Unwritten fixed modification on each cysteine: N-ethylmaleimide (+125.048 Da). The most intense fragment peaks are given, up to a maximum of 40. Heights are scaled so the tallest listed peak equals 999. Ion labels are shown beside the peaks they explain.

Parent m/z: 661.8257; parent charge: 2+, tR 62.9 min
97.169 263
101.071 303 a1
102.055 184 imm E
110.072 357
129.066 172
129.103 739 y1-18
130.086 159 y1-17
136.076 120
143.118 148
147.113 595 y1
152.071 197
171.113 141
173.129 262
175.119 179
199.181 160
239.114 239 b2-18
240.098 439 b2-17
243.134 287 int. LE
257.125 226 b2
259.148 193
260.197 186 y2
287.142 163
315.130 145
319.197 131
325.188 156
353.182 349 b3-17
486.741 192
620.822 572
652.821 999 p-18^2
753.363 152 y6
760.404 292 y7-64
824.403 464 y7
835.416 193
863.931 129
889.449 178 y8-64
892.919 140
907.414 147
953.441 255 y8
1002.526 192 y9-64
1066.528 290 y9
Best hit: QQLEAM(ox)M(ox)AQLK
Assignment confidence: 0.99
Modifications: oxidation on M6 and oxidation on M7 | Chemical formula: C54H95N15O19S2 | Theoretical neutral mass: 1321.6370 Da | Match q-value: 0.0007 | Protein match: Dynein heavy chain, cytoplasmic (Dhc64C, P37276) | Position in protein: 1351-1361 | Precursor neutral mass: 1321.637 Da | Order not fixed by the main ion series: M6-Q9

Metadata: In terms of species, the sample is from Drosophila melanogaster. Sample details: strain: S2R+; material: cells; genotype: control knockdown (lacZ dsRNA). enzyme=trypsin. Mass spectrometer Q Exactive Plus, fragmentation HCD.